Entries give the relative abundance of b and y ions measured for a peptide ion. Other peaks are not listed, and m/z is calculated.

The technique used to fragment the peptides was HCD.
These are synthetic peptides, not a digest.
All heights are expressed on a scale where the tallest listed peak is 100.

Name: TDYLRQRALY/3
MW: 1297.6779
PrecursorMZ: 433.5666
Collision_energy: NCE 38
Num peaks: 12
182.081 21 y1
217.082 8 b2
295.165 5 y2
403.735 15 y6²⁺
460.277 64 y7²⁺
467.249 7 b7²⁺
502.767 1 b8²⁺
522.303 5 y4
541.809 100 y8²⁺
599.322 79 y9²⁺
650.362 16 y5
806.463 1 y6

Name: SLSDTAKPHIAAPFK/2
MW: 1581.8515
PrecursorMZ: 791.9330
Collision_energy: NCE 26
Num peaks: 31
147.113 7 y1
201.123 14 b2
294.181 4 y2
391.234 78 y3
403.182 6 b4
462.271 25 y4
469.241 6 b9²⁺
504.230 13 b5
525.783 4 b10²⁺
533.308 24 y5
575.267 18 b6
590.846 21 y11²⁺
596.820 20 b12²⁺
645.346 7 b13²⁺
646.392 5 y6
648.359 13 y12²⁺
691.875 55 y13²⁺
703.362 9 b7
718.880 6 b14²⁺
783.451 21 y7
880.504 100 y8
937.474 5 b9
1008.599 21 y9
1050.558 12 b10
1079.636 18 y10
1121.595 20 b11
1180.684 8 y11
1192.632 66 b12
1295.711 5 y12
1382.743 15 y13
1436.753 5 b14

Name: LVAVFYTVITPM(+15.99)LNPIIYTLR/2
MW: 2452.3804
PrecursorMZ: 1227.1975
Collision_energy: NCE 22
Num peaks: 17
175.119 11 y1
284.197 4 b3
288.203 5 y2
383.265 5 b4
389.251 6 y3
530.334 8 b5
552.314 24 y4
665.398 7 y5
693.397 15 b6
794.445 25 b7
893.513 23 b8
989.578 14 y8
1006.597 23 b9
1107.645 32 b10
1346.750 100 y11
1447.798 62 y12
1560.882 46 y13

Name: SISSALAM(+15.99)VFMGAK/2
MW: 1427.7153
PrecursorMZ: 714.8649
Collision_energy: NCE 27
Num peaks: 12
147.113 45 y1
201.123 85 b2
275.171 22 y3
406.212 23 y4
446.225 19 b5
553.280 24 y5
799.384 42 y7
870.421 100 y8
983.505 65 y9
1054.542 29 y10
1141.574 24 y11
1228.606 93 y12